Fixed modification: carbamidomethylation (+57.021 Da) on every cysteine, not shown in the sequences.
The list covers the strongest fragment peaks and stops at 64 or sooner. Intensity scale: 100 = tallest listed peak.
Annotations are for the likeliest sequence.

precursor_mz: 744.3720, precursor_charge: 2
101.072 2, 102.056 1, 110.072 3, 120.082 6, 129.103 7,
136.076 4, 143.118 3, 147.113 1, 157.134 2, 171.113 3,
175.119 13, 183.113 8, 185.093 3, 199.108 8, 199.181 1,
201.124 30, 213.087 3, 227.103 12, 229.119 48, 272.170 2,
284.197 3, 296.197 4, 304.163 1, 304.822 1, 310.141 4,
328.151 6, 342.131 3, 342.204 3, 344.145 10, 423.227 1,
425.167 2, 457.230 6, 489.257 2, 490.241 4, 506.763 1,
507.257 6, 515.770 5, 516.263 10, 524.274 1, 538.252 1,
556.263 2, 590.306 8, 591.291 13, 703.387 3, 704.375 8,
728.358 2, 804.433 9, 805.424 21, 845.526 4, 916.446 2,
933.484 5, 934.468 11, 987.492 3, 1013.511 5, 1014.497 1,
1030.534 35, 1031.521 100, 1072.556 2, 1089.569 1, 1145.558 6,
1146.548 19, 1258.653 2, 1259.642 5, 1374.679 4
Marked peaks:
m/z 1031.52: y8+
m/z 229.12: b2+
m/z 201.12: a2+
m/z 805.42: y6+
m/z 1146.55: y9+
m/z 591.29: y4+
m/z 175.12: y1+
m/z 227.10: internal-PE
m/z 934.47: y7+
m/z 516.26: y8++
m/z 344.15: internal-DID
m/z 704.38: y5+
m/z 199.11: internal-PE-CO
m/z 507.26: y8-H2O++
m/z 457.23: b4+
m/z 328.15: internal-PET
m/z 1259.64: y10+
m/z 1013.51: y8-H2O+
m/z 310.14: internal-PET-H2O
m/z 490.24: y3+
m/z 342.20: b3+
m/z 213.09: internal-DP
m/z 342.13: internal-DPE
m/z 185.09: internal-DP-CO
m/z 102.06: Imm-E
m/z 304.16: y2+
m/z 1014.50: y8-NH3+
Plausible peptides:
  LDIDPETITWQ(deam)R (0.99)
Formula: C66H102N16O23
Taxon: Homo sapiens
Neutral mass: 1486.729 Da
Stretches of unproven order: L1-D2

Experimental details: Source organism: Homo sapiens. The sample: material: liver tissue; method: LC-MS/MS, Q Exactive HF. Protein digestion was performed with trypsin. Precursor fragmentation: HCD.